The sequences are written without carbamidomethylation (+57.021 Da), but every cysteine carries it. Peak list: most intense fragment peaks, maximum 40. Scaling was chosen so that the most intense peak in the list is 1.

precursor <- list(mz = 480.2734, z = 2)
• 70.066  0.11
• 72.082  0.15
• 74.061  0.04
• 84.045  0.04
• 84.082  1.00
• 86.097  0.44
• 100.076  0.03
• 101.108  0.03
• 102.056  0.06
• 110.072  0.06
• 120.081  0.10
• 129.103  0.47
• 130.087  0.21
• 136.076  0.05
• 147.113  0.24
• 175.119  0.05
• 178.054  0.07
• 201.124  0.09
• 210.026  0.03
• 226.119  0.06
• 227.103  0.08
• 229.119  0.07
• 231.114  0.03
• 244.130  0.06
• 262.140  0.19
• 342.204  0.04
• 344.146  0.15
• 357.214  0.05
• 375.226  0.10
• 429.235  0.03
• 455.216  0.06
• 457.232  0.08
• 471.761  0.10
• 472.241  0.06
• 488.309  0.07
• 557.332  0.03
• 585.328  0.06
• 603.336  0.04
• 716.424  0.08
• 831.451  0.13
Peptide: KDLDILDK
ID confidence: firm, 99%
PTMs: none; Chemical formula: C42H74N10O15; Calculated mass: 958.5335 Da; Precursor mass error: -1.3 ppm; Explained intensity: 82%; Bond coverage: 7 of 7; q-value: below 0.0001; Protein match: Obg-like ATPase 1 (FUG_LOCUS452761, A0A2H3GIU2); Organism: Gibberella zeae; Order not fixed by the main ion series: none
Peak assignments:
* 147.113 = y(1)
* 262.140 = y(2)
* 375.226 = y(3)
* 488.309 = y(4)
* 603.336 = y(5)
* 716.424 = y(6)
* 831.451 = y(7)
* 244.130 = b(2)
* 357.214 = b(3)
* 472.241 = b(4)
* 585.328 = b(5)
* 129.103 = y(1)-H2O
* 130.087 = y(1)-NH3
* 226.119 = b(2)-H2O
* 227.103 = b(2)-NH3
* 455.216 = b(4)-NH3
* 101.108 = a(1)
* 557.332 = a(5)
* 471.761 = precursor-NH3++
* 201.124 = internal DL-CO
* 229.119 = internal DL
* 342.204 = internal LDI
* 344.146 = internal DLD
* 457.232 = internal DLDI
* 84.082 = immonium K-NH3
* 86.097 = immonium L/I

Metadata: Sample from Fusarium graminearum. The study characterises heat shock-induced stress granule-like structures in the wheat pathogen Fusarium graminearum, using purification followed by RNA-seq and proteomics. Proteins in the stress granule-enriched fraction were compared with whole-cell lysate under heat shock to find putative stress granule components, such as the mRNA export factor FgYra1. Conditions of this sample: extract: stress granule-enriched fraction. The peptides result from digestion with trypsin. Instrument | Q Exactive.